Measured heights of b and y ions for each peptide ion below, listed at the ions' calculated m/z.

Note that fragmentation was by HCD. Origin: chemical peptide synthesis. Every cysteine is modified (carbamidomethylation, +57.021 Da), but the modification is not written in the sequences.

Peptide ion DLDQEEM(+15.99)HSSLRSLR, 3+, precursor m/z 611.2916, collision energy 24
175.12  2% y1
229.12  22% b2
344.15  11% b3
366.23  1% y6++
409.75  5% y7++
472.20  4% b4
478.28  7% y8++
551.79  10% y9++
601.25  4% b5
616.31  33% y10++
680.84  42% y11++
744.86  36% y12++
802.38  100% y13++
829.38  1% b14++

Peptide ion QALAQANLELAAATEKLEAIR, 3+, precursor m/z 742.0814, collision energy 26
175.12  4% y1
200.10  37% b2
313.19  33% b3
359.24  4% y3
384.22  13% b4
488.28  4% y4
512.28  2% b5
515.80  4% y9++
551.32  4% y10++
586.84  7% y11++
601.37  7% y5
643.38  11% y12++
707.90  15% y13++
729.46  4% y6
764.44  13% y14++
821.46  43% y15++
856.98  100% y16++
921.01  67% y17++
939.49  7% b9
956.53  72% y18++
959.55  9% y8
1013.07  50% y19++
1030.59  9% y9
1048.59  9% y20++
1101.63  11% y10
1172.66  9% y11
1285.75  4% y12
1414.79  4% y13

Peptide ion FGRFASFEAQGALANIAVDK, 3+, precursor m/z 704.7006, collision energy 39
147.11  67% y1
262.14  59% y2
333.67  5% b6++
361.21  47% y3
407.21  4% b7++
432.25  69% y4
471.73  18% b8++
507.25  6% b9++
508.27  9% b4
545.33  18% y5
579.30  24% b5
599.79  12% b11++
659.37  27% y6
666.34  39% b6
730.41  50% y7
767.40  6% y15++
813.40  53% b7
843.49  24% y8
942.45  100% b8
971.55  30% y10
1013.48  33% b9
1141.54  8% b10
1198.56  7% b11
1269.60  5% b12

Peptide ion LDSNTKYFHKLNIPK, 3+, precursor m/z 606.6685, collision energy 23
147.11  12% y1
229.12  48% b2
244.17  52% y2
356.74  8% y6++
425.27  16% y7++
498.80  4% y8++
553.77  16% b9++
580.33  24% y9++
584.38  20% y5
617.81  32% b10++
644.38  8% y10++
674.36  8% b11++
694.91  16% y11++
712.47  20% y6
731.38  12% b12++
751.93  20% y12++
787.92  60% b13++
795.44  100% y13++
836.45  8% b14++
852.96  64% y14++
969.47  8% b8

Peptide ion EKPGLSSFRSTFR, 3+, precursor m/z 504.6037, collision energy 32
175.12  3% y1
494.25  3% y8++
550.80  3% y9++
579.31  12% y10++
627.83  100% y11++

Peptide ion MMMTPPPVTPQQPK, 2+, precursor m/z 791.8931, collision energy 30
147.11  4% y1
244.17  10% y2
263.09  37% b2
394.13  12% b3
447.76  10% y8++
495.18  9% b4
496.28  48% y9++
544.81  100% y10++
595.33  3% y11++
597.34  17% y5
698.38  8% y6
894.50  22% y8
991.56  32% y9
1088.61  79% y10
1189.66  6% y11
1320.70  3% y12

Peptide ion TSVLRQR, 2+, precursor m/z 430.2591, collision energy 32
175.12  100% y1
189.09  60% b2
286.68  10% y4++
288.16  15% b3
303.18  28% y2
336.22  18% y5++
379.74  36% y6++
459.28  10% y3
557.34  22% b5
572.36  15% y4
671.43  6% y5
685.40  16% b6
758.46  4% y6

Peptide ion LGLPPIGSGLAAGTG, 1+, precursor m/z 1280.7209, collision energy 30
591.39  6% b6
648.41  6% b7
735.44  8% b8
792.46  7% b9
900.48  6% y11
905.55  8% b10
976.58  8% b11
997.53  100% y12
1047.62  9% b12
1110.62  3% y13

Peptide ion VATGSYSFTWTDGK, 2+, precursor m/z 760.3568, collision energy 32
147.11  10% y1
171.11  72% b2
204.13  41% y2
272.16  14% b3
319.16  31% y3
329.18  2% b4
416.21  2% b5
420.21  60% y4
552.75  2% y9++
606.29  55% y5
666.31  17% b7
675.30  2% y12++
707.34  54% y6
854.40  45% y7
941.44  100% y8
1104.50  50% y9
1191.53  33% y10
1248.55  47% y11
1349.60  35% y12
1420.64  10% y13

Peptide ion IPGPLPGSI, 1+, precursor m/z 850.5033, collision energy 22
211.14  3% b2
365.22  17% b4
373.21  50% y4
478.30  100% b5
575.36  4% b6
583.34  10% y6
632.38  9% b7
640.37  43% y7
719.41  16% b8
737.42  80% y8

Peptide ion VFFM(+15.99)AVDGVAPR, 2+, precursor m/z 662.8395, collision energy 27
175.12  3% y1
247.14  53% b2
272.17  33% y2
343.21  47% y3
394.21  22% b3
442.28  4% y4
466.24  14% y9++
499.30  37% y5
539.77  100% y10++
541.25  16% b4
612.29  21% b5
613.31  21% y11++
614.33  70% y6
711.35  8% b6
713.39  54% y7
784.43  87% y8
826.38  4% b7
883.40  6% b8
931.47  45% y9
982.47  7% b9
1053.51  3% b10
1078.54  43% y10
1225.60  3% y11

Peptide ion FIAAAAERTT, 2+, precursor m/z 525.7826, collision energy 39
221.11  2% y2
261.16  41% b2
332.20  14% b3
360.19  6% y7++
377.21  11% y3
403.23  2% b4
506.26  7% y4
577.29  22% y5
648.33  31% y6
719.37  32% y7
790.41  100% y8
903.49  4% y9

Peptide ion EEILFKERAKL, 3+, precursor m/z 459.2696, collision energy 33
132.10  9% y1
259.09  30% b2
372.74  26% y6++
446.27  100% y7++
487.34  9% y4
502.82  91% y8++
559.36  35% y9++
616.38  39% y5
622.85  22% b10++
623.88  9% y10++
744.47  48% y6
891.54  48% y7
1004.63  4% y8